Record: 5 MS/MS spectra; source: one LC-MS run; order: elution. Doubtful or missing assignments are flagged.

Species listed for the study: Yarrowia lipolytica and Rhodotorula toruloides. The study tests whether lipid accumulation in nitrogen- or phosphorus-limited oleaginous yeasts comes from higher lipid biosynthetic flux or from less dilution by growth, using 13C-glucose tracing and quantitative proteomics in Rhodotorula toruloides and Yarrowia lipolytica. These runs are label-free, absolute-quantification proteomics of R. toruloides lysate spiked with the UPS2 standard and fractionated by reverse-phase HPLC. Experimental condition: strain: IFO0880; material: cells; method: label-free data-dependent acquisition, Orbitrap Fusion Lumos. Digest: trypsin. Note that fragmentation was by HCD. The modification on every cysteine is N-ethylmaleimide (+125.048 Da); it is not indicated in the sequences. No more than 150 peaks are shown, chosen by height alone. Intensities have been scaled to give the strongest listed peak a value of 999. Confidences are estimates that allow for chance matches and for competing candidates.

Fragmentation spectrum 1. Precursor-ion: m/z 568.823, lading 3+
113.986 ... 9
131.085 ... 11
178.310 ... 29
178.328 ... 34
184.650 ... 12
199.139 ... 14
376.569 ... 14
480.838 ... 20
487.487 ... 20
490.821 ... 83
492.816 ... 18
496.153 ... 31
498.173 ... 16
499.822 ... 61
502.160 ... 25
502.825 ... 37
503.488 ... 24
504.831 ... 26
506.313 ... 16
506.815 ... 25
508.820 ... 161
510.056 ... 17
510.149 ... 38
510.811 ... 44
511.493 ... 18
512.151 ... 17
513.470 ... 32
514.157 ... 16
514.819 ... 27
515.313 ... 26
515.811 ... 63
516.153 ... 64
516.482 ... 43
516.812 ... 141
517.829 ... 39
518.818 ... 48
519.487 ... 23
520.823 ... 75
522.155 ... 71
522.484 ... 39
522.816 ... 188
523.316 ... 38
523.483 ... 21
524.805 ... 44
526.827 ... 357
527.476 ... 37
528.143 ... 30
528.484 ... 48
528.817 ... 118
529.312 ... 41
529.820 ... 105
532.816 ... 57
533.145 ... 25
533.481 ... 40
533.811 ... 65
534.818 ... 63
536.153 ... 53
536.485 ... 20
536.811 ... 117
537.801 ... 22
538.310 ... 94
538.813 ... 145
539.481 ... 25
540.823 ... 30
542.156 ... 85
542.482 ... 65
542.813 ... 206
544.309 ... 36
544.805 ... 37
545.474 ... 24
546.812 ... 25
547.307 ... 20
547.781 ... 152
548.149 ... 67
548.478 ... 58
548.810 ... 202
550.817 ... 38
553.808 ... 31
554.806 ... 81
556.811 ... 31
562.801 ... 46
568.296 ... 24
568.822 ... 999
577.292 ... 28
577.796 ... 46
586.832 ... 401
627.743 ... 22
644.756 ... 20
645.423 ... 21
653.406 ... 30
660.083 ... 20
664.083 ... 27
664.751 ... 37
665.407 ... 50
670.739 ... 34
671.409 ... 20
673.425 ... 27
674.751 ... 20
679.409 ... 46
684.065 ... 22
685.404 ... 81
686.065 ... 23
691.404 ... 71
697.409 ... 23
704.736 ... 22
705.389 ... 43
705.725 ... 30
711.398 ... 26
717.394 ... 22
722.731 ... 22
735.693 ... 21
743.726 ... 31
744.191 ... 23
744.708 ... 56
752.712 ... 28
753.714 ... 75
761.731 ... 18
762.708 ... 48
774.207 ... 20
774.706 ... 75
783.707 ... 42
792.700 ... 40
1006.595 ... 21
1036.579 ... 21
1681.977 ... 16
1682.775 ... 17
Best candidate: no peptide assigned

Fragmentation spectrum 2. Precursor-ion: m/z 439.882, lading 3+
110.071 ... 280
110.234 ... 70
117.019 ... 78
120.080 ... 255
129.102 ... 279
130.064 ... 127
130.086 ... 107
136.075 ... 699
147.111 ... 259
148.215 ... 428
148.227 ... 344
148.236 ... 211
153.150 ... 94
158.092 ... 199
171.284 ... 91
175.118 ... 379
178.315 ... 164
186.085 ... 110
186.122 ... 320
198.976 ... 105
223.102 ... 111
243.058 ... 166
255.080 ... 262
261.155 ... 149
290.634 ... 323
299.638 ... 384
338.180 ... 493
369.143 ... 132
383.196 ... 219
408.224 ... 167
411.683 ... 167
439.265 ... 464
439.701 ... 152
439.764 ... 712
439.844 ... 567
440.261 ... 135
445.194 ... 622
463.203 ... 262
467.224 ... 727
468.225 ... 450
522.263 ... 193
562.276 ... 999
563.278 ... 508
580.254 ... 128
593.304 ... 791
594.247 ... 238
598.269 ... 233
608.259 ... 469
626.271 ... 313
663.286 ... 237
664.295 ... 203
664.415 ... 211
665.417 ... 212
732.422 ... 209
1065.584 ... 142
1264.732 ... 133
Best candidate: no confident match

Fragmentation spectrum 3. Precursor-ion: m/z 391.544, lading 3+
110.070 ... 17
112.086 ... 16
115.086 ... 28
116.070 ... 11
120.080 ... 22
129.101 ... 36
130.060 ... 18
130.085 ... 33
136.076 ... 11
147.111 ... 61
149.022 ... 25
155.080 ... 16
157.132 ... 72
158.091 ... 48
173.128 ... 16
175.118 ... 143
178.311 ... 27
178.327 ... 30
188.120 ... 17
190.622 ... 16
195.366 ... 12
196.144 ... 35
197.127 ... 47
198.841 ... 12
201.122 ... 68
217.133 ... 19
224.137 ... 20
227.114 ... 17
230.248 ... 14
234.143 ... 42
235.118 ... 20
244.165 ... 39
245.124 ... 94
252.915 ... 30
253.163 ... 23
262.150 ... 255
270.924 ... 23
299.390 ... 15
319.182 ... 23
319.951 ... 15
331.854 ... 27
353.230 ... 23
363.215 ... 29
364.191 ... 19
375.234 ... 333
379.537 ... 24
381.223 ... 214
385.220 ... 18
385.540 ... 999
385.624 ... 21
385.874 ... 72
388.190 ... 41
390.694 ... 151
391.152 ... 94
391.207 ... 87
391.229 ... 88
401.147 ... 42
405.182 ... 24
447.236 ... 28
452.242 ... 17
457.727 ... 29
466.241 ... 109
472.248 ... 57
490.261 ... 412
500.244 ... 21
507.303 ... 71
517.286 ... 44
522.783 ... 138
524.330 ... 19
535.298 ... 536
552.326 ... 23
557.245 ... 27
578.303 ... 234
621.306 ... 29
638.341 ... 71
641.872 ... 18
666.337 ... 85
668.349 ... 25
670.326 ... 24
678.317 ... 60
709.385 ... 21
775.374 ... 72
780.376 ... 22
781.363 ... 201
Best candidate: unassigned

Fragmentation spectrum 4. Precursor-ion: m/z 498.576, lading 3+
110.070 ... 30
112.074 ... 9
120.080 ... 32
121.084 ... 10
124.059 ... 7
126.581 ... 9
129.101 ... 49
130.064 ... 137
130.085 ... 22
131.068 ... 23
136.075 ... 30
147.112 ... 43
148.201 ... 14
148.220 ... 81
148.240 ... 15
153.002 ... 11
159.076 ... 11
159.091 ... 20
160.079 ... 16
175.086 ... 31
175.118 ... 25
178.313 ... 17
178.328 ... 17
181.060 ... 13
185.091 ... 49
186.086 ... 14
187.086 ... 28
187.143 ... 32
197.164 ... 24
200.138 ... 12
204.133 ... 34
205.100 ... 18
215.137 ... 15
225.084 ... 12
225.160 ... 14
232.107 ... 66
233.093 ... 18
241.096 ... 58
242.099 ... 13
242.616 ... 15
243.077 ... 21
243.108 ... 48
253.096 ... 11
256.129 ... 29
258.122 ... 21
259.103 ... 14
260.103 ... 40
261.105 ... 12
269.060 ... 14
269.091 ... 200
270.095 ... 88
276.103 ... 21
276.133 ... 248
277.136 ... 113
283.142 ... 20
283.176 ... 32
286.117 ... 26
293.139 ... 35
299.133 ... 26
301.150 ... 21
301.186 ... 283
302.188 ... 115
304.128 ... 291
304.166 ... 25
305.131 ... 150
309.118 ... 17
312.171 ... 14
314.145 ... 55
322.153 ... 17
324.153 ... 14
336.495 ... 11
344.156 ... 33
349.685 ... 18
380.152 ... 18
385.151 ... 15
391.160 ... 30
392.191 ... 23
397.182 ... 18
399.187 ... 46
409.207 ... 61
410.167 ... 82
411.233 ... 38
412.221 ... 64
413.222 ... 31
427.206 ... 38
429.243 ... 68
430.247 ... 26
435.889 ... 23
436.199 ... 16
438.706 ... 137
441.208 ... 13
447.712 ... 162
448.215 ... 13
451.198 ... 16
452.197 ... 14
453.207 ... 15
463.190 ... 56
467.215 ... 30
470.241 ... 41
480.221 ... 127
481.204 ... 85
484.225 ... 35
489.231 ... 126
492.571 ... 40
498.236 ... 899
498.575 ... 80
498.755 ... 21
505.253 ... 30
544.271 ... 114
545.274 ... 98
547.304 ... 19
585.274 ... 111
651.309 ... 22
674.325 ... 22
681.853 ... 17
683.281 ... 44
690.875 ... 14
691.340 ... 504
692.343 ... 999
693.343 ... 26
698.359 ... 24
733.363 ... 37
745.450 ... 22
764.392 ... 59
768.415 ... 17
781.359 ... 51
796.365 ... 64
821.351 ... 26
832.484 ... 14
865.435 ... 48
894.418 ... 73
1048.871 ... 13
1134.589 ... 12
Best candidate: MGHDIELLTGHDR
Estimated probability: 85%
PTMs: none
Explained intensity: 7%
Matched peaks: immonium H 110.070 | y1 175.118 | y3-H2O^2 205.100 | y4^2 242.616 | y5^2 293.139 | y6^2 349.685 | y3 427.206 | y11^3 435.889 | y4 484.225 | precursor-H2O^3 492.571 | precursor^3 498.575 | y5 585.274 | b6 683.281 | y6 698.359 | b7 796.365

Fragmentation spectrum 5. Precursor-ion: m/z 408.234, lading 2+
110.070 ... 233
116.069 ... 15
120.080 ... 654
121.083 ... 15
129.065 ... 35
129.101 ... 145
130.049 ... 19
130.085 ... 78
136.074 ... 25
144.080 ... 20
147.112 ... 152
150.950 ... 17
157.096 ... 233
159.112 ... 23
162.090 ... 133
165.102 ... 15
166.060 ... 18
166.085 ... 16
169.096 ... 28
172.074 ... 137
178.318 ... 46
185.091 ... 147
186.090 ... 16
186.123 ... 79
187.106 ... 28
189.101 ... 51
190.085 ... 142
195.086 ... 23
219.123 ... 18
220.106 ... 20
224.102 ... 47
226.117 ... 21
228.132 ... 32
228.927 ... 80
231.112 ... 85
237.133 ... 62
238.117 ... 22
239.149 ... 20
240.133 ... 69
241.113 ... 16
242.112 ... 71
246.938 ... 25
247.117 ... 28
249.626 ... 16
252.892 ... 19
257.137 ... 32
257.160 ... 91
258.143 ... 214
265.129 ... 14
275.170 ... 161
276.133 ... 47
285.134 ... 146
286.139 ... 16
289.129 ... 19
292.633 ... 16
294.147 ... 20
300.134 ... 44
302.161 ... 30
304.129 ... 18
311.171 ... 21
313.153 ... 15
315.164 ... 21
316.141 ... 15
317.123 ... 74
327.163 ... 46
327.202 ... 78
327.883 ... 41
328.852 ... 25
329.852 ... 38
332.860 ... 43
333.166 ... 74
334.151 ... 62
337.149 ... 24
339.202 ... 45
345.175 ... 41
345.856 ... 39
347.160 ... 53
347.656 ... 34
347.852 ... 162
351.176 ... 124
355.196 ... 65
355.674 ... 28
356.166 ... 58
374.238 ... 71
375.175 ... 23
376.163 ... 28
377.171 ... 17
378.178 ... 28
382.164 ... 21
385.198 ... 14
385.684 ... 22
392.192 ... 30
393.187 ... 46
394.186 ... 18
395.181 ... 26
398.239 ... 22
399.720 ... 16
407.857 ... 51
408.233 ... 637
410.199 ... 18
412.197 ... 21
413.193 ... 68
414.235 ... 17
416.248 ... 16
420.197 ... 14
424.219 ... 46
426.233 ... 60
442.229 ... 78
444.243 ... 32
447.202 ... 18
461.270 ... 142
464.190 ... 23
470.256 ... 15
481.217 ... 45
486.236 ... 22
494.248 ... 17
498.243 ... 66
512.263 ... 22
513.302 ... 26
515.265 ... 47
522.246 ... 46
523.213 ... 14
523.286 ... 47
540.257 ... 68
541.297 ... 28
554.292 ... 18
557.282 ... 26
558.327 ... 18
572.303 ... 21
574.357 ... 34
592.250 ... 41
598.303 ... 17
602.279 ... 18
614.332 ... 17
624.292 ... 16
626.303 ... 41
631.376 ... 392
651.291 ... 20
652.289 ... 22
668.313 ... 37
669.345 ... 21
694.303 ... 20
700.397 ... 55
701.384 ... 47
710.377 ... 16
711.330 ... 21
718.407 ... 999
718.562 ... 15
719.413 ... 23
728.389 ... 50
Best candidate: EKSPVQK
Estimated probability: 50%
Matched peaks: y1-H2O 129.101 | y1-NH3 130.085 | y1 147.112 | b2-H2O 240.133 | y2-H2O 257.160 | b2 258.143 | y2 275.170 | b3-H2O 327.163 | b3 345.175 | y3 374.238 | precursor-NH3^2 399.720 | precursor^2 408.233 | a4 414.235 | b4-H2O 424.219 | b4 442.229 | a5 513.302 | b5-H2O 523.286 | b5 541.297 | y5 558.327 | b6 669.345